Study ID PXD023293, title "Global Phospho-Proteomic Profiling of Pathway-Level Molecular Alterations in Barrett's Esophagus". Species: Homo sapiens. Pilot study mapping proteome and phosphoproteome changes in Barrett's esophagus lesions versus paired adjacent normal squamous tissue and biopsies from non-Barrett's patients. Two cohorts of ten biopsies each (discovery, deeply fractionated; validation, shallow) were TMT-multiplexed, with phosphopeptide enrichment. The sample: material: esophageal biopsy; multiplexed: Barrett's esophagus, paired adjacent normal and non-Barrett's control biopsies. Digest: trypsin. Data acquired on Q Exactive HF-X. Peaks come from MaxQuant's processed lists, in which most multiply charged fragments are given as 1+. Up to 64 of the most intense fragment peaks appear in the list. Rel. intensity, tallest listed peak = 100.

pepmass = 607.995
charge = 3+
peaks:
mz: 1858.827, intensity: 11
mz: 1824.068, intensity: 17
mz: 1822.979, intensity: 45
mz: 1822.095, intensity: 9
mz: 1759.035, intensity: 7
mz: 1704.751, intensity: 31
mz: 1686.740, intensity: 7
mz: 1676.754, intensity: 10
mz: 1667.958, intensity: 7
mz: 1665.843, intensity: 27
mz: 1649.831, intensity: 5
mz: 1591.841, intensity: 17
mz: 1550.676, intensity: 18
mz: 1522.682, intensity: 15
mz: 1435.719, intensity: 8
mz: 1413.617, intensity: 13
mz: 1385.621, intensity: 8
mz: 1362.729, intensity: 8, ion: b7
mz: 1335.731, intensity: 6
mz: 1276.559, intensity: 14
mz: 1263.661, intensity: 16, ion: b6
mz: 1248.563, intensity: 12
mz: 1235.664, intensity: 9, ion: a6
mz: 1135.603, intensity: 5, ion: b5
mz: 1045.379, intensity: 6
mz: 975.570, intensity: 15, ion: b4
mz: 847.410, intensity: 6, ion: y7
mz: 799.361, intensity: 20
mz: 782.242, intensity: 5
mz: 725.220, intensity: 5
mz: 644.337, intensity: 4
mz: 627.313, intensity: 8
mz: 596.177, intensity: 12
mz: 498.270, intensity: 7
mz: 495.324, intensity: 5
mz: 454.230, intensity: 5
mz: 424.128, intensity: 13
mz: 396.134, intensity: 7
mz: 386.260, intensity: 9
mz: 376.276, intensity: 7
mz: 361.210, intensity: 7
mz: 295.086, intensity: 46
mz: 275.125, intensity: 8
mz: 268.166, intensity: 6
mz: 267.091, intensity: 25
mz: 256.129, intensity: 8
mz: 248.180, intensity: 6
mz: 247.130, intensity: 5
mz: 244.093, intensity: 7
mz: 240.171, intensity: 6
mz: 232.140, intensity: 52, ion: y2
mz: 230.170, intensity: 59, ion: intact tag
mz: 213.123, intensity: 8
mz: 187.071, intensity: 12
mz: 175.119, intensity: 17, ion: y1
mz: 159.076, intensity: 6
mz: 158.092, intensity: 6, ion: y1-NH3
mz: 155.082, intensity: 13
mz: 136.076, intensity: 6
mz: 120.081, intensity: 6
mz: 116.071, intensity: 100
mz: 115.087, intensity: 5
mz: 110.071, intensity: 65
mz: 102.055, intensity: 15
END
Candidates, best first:
* (tmt)-LC(cam)K(tmt)DC(cam)QVIDGR: 0.90
PTMs: a TMT 6/10/11-plex tag on the N-terminus, carbamidomethylation on C2, a TMT 6/10/11-plex tag on K3 and carbamidomethylation on C5; Calculated monoisotopic mass: 1820.9643 Da; Share of listed intensity explained: 20%; Backbone bonds with an ion: 6 of 10; Precursor neutral mass: 1820.963 Da; Order not fixed by the main ion series: L1-D4, I8-D9